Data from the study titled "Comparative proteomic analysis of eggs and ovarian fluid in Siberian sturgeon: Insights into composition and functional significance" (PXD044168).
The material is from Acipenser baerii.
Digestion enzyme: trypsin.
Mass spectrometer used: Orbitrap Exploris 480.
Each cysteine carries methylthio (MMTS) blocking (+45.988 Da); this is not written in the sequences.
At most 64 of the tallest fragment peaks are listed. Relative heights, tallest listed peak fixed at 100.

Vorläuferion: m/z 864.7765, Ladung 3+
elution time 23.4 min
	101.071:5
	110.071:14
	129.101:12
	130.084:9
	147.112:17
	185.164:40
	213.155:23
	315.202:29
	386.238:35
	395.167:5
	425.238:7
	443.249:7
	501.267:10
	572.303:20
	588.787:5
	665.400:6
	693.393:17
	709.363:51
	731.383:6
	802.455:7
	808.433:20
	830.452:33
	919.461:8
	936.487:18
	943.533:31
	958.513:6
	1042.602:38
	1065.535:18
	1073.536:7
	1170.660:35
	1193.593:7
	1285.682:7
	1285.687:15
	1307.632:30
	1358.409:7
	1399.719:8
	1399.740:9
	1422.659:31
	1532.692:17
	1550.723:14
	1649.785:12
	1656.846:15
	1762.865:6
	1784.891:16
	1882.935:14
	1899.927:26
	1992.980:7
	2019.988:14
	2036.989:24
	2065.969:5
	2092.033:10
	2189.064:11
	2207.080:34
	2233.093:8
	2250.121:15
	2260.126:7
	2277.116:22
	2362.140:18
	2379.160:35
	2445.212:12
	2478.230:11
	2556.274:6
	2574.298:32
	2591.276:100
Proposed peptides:
#1 IVETLHHLVQN[+0.9840]NQEQVHADAPAK - very strong, 98%
Formula: C112H178N34O37 | Monoisotopic mass: 2591.3092 Da | Bonds covered: 18 of 22
Peak labels:
147.112 y1
315.202 y3
386.238 y4
501.267 y5
572.303 y6
709.363 y7
808.433 y8
936.487 y9
1065.535 y10
1193.593 y11
1307.632 y12
1422.659 y13
1550.723 y14
1649.785 y15
1762.865 y16
1899.927 y17
2036.989 y18
443.249 b4
693.393 b6
830.452 b7
943.533 b8
1042.602 b9
1170.660 b10
1285.687 b11
1399.740 b12
1656.846 b14
1784.891 b15
2207.080 b19
129.101 y1-H2O
130.084 y1-NH3
919.461 y9-NH3
588.787 y11-NH3 2+
2233.093 y20-H2O
2362.140 y21-H2O
425.238 b4-H2O
2189.064 b19-H2O
2260.126 b20-H2O
185.164 a2
665.400 a6
802.455 a7
395.167 HADA internal
101.071 immonium Q
110.071 immonium H